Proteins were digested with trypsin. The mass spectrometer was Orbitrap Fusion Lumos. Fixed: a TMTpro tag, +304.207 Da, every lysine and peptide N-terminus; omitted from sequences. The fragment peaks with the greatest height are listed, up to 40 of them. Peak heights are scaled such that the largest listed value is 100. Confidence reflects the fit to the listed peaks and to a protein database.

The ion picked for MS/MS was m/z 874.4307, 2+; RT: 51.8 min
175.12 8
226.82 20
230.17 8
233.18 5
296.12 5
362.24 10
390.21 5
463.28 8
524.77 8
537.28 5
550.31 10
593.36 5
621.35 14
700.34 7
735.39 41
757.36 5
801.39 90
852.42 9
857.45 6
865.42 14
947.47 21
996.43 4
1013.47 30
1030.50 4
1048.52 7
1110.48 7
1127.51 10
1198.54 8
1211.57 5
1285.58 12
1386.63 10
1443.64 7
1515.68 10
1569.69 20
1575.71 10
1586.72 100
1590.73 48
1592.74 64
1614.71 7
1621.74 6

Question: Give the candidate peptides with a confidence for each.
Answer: GTSANPDTYFQSR, probability 0.99

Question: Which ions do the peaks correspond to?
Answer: {"y(1)+": 175.12, "b(1)+": 362.24, "y(3)+": 390.21, "b(2)+": 463.28, "y(4)+": 537.28, "b(3)+": 550.31, "a(4)+": 593.36, "b(4)+": 621.35, "y(5)+": 700.34, "b(5)+": 735.39, "y(6)+": 801.39, "precursor-H2O++": 865.42, "b(7)+": 947.47, "y(8)+": 1013.47, "b(8)-H2O+": 1030.50, "b(8)+": 1048.52, "y(9)-NH3+": 1110.48, "y(9)+": 1127.51, "y(10)+": 1198.54, "y(11)+": 1285.58, "y(12)+": 1386.63}

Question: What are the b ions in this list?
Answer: b1, b2, b3, b4, b5, b7 and b8.

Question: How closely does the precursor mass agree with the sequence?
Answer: Error -1.7 ppm vs. calculated m/z 874.4322.